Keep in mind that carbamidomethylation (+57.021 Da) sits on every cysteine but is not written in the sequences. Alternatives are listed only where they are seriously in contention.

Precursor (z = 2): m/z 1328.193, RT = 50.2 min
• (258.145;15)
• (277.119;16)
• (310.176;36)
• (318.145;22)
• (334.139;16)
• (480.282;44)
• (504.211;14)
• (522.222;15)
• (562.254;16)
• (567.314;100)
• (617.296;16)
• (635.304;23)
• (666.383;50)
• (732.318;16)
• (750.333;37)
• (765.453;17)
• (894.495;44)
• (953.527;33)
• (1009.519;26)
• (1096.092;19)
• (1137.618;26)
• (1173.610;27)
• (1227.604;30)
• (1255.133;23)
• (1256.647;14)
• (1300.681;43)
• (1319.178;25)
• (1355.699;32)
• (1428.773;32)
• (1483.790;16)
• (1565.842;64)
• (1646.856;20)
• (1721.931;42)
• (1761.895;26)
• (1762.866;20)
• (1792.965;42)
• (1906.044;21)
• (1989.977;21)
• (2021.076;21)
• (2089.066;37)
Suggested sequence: TSFEGIDIAGVHKYKDEVVSGLYK (0.99)
Calculated mass: 2654.3592 Da | Matched intensity: 94% | Bond coverage: 18 of 23 | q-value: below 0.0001 | Protein: Dihydrolipoyl dehydrogenase (lpdA, A0ABY6I409) | Measured neutral mass: 2654.371 Da | Order not shown by the fragments: T1-E4, G10-V11, G21-L22
Annotated peaks:
y5 567.314
y13 1565.842
y6 666.383
y4 480.282
y8 894.495
y11 1300.681
y15 1721.931
y16 1792.965
b7 750.333
b19 2089.066
y2 310.176
y17 2+ 953.527
y12 1428.773
b13 1355.699
b12 1227.604
b22 2+ 1173.610
y9 1009.519
y10 1137.618
b16 1761.895
p-H2O 2+ 1319.178
b23 2+ 1255.133
b6 635.304
b3-H2O 318.145
b18 1989.977
y18 2021.076
y17 1906.044
b15 1646.856
y20 2+ 1096.092
y7 765.453
b7-H2O 732.318
internal FE 277.119
internal FEG 334.139
b6-H2O 617.296
b5 522.222
internal SGL 258.145
b5-H2O 504.211

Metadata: The biological material was derived from Streptomyces peucetius subsp. caesius. The proteins underwent trypsin digestion. Peptides were fragmented with HCD and the spectra were recorded on Q Exactive HF.